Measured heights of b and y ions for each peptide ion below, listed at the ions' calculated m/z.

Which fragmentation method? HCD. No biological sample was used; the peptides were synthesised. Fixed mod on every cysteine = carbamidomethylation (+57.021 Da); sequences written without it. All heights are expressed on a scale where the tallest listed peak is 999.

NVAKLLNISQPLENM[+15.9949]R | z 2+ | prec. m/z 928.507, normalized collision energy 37
175.119 ... 185 y1
214.119 ... 999 b2
285.156 ... 629 b3
413.251 ... 112 b4
436.197 ... 121 y3
526.335 ... 591 b5
565.240 ... 28 y4
639.419 ... 211 b6
753.462 ... 62 b7
775.377 ... 318 y6
786.432 ... 23 y13 2+
866.546 ... 28 b8
903.435 ... 65 y7
990.467 ... 374 y8
1103.551 ... 98 y9
1217.594 ... 197 y10
1330.678 ... 209 y11
1443.762 ... 95 y12
1571.857 ... 21 y13

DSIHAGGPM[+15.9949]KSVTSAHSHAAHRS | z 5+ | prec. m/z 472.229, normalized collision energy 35
106.050 ... 361 y1
200.109 ... 66 y3 2+
203.066 ... 145 b2
227.108 ... 55 b4 2+
235.627 ... 99 y4 2+
262.151 ... 78 y2
271.146 ... 170 y5 2+
301.483 ... 211 y8 3+
319.648 ... 66 b7 2+
339.675 ... 196 y6 2+
368.175 ... 62 b8 2+
383.191 ... 397 y7 2+
387.855 ... 130 y11 3+
399.210 ... 403 y3
451.721 ... 470 y8 2+
453.209 ... 189 b4
470.247 ... 412 y4
487.239 ... 302 y9 2+
492.587 ... 152 y14 3+
524.246 ... 86 b5
530.755 ... 655 y10 2+
541.284 ... 470 y5
581.279 ... 999 y11 2+
611.964 ... 148 y18 3+
630.813 ... 401 y12 2+
635.643 ... 194 y19 3+
638.289 ... 242 b7
674.329 ... 653 y13 2+
678.343 ... 323 y6
681.329 ... 118 y20 3+
738.377 ... 190 y14 2+
765.375 ... 318 y7

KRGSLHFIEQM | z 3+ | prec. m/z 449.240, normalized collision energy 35
150.058 ... 389 y1
271.674 ... 3 b5 2+
278.117 ... 33 y2
285.203 ... 7 b2
340.204 ... 524 b6 2+
413.738 ... 999 b7 2+
429.257 ... 7 b4
470.280 ... 401 b8 2+
534.801 ... 334 b9 2+
542.341 ... 38 b5
598.830 ... 60 b10 2+
679.400 ... 134 b6
826.468 ... 57 b7
939.552 ... 10 b8
1068.595 ... 8 b9

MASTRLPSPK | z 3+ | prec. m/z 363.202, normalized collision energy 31
147.113 ... 228 y1
203.085 ... 79 b2
244.166 ... 950 y2
274.136 ... 13 b5 2+
331.198 ... 108 y3
349.221 ... 10 y6 2+
399.745 ... 59 y7 2+
428.250 ... 125 y4
443.261 ... 523 y8 2+
478.780 ... 999 y9 2+
541.334 ... 52 y5
547.266 ... 33 b5
660.350 ... 26 b6
697.436 ... 39 y6
798.483 ... 79 y7
885.515 ... 69 y8

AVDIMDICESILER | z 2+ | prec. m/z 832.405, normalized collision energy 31
171.113 ... 193 b2
175.119 ... 140 y1
286.140 ... 999 b3
304.162 ... 89 y2
399.224 ... 220 b4
417.246 ... 141 y3
453.721 ... 8 y7 2+
510.263 ... 7 y8 2+
530.264 ... 32 b5
530.330 ... 50 y4
617.362 ... 200 y5
645.291 ... 81 b6
746.404 ... 161 y6
758.375 ... 33 b7
906.435 ... 808 y7
1019.519 ... 425 y8
1134.546 ... 879 y9
1247.565 ... 14 b11
1265.586 ... 855 y10
1378.671 ... 95 y11
1493.697 ... 139 y12

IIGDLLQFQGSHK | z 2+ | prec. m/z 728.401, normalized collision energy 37
147.113 ... 203 y1
227.175 ... 818 b2
284.172 ... 485 y2
284.197 ... 58 b3
399.224 ... 921 b4
428.225 ... 701 y4
472.751 ... 36 y8 2+
512.308 ... 210 b5
556.284 ... 315 y5
615.317 ... 29 y11 2+
625.392 ... 31 b6
703.352 ... 999 y6
831.411 ... 551 y7
944.495 ... 679 y8
1057.579 ... 277 y9
1172.606 ... 94 y10
1229.627 ... 950 y11
1342.711 ... 81 y12

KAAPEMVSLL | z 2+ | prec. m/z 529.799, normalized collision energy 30
132.102 ... 744 y1
200.139 ... 34 b2
245.186 ... 624 y2
271.176 ... 212 b3
314.660 ... 51 b6 2+
332.218 ... 107 y3
364.194 ... 139 b7 2+
368.229 ... 19 b4
407.710 ... 225 b8 2+
431.286 ... 17 y4
464.252 ... 21 b9 2+
497.272 ... 267 b5
628.312 ... 555 b6
727.381 ... 586 b7
788.422 ... 62 y7
814.413 ... 999 b8
927.497 ... 620 b9